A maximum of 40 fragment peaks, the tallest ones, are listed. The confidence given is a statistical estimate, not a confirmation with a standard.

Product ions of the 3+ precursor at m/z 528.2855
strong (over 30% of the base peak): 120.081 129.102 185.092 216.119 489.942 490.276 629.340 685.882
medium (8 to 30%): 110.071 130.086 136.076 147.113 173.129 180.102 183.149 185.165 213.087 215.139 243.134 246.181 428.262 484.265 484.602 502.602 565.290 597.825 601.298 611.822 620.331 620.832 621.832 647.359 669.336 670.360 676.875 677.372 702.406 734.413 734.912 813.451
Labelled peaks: 147.113 -> y1 +K, 246.181 -> y2 +V, 685.882 -> y10²⁺, 734.413 -> y11²⁺ +P, 489.942 -> y11³⁺, 213.087 -> b2 +DP, 629.340 -> b5 +LFR, 669.336 -> b10²⁺, 129.102 -> y1-H2O, 130.086 -> y1-NH3, 620.331 -> y9-H2O²⁺, 620.832 -> y9-NH3²⁺, 676.875 -> y10-H2O²⁺, 677.372 -> y10-NH3²⁺, 185.092 -> a2, 120.081 -> imm F, 490.276 -> y11³⁺+i, 734.912 -> y11²⁺+i
ID: DPLFRFFEREVK, probability 90%
Molecular formula: C75H111N19O19
Error: +2.7 ppm
Intensity explained: 63%
Backbone bonds with an ion: 5 of 11
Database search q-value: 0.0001
Source protein: Cytoplasmic dynein 1 heavy chain 1 (Dync1h1, Q9JHU4)
Protein positions: 4405-4416
Observed mass: 1581.835 Da

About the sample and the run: The analysed material came from Mus musculus. Conditions of this sample: strain: C57BL/10J; extract: SDS lysate, MED FASP LysC and trypsin digest. Enzymatic digestion was performed using trypsin. Mass spectrometer: Q Exactive HF. Fragmentation method: HCD.